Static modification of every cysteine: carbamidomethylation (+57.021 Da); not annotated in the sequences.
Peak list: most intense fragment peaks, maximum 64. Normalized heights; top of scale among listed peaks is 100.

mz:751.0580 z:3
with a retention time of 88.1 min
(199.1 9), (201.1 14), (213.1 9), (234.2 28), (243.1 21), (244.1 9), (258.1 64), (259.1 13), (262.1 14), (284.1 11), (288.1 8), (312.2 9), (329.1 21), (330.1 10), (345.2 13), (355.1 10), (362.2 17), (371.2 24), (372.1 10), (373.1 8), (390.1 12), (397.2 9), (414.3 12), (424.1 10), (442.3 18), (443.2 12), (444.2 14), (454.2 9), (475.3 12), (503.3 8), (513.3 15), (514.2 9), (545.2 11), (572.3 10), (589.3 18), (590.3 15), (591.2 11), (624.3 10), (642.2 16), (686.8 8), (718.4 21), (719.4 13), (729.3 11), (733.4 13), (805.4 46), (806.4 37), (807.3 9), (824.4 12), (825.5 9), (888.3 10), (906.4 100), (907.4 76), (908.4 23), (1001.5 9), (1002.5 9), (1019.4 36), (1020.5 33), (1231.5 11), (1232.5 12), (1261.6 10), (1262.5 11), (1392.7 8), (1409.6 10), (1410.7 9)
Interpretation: SGILAAESIFNQLTSENLQSK selected as M+1 (0.25); alternatively SGILAAESIFN(deam)QLTSENLQSK (0.25); alternatively SGILAAESIFNQLTSEN(deam)LQSK (0.20); alternatively SGILAAESIFNQ(deam)LTSENLQSK (0.20)
Protein match: Electron transfer flavoprotein-ubiquinone oxidoreductase, mitochondrial (ETFDH, Q16134)
Residues: 406-426
Organism: Homo sapiens
Interpreted peaks, taking the likeliest candidate:
906.4  y8
258.1  b3
805.4  y7
1019.4  y9
234.2  y2
371.2  b4
718.4  y6
442.3  b5
589.3  y5
362.2  y3
642.2  b7
513.3  b6
719.4  y6 isotope
345.2  y3-NH3
475.3  y4
824.4  b9-H2O
1231.5  b12
729.3  b8
1261.6  y11
572.3  y5-NH3
888.3  b17^2+ or y8-H2O
624.3  b7-H2O
424.1  b5-H2O
1002.5  y9-NH3
1001.5  y9-H2O

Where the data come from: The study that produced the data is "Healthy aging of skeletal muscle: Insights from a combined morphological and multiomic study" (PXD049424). Sample origin: Homo sapiens. Enzyme used for proteolysis: trypsin. Run on Orbitrap Fusion Lumos, fragmented with HCD. Fragment m/z values are accurate only to about 0.5.